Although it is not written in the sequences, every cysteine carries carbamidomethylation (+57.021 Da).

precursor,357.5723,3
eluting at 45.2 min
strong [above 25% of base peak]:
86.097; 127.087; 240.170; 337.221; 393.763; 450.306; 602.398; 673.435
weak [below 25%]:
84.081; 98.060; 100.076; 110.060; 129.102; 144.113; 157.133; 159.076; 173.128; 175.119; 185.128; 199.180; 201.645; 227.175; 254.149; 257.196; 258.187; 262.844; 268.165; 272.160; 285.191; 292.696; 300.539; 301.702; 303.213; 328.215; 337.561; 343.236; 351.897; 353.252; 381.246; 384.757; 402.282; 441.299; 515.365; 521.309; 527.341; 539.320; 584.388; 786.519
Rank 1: K(carb)LLASLVKR
Probability correct: 85%
Mods: carbamylation on K1
Theoretical neutral mass: 1069.6972 Da
Mass error: -2.0 ppm
Intensity explained: 78%
Backbone bonds with an ion: 8 of 8
Protein match: Transcription intermediary factor 1-beta (TRIM28, Q13263)
Position in protein: 254-262
Taxon: Homo sapiens
Fragment annotation: imm K-NH3 84.08, imm L/I 86.10, a(1) 144.11, internal-LA-CO 157.13, internal-AS 159.08, y(1) 175.12, internal-LA 185.13, internal-LL-CO 199.18, y(3)++ 201.65, internal-LL 227.18, internal-LAS-H2O 254.15, a(2) 257.20, y(4)++ 258.19, y(7)+++ 262.84, b(2)-NH3 268.17, internal-LAS 272.16, b(2) 285.19, y(5)-H2O++ 292.70, y(8)+++ 300.54, y(5)++ 301.70, y(2) 303.21, y(6)-H2O++ 328.22, y(6)++ 337.22, precursor-NH3+++ 351.90, b(3)-NH3 381.25, y(7)++ 393.76, y(3) 402.28, y(8)-H2O++ 441.30, y(8)++ 450.31, y(4) 515.37, b(5)-NH3 539.32, y(5)-H2O 584.39, y(5) 602.40, y(6) 673.44, y(7) 786.52

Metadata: Sample organism: Homo sapiens. Experimental condition: strain: HEK293T; material: cells; genotype: FLAG-KAP1 overexpression. Protease: trypsin. Setup: Q Exactive, HCD.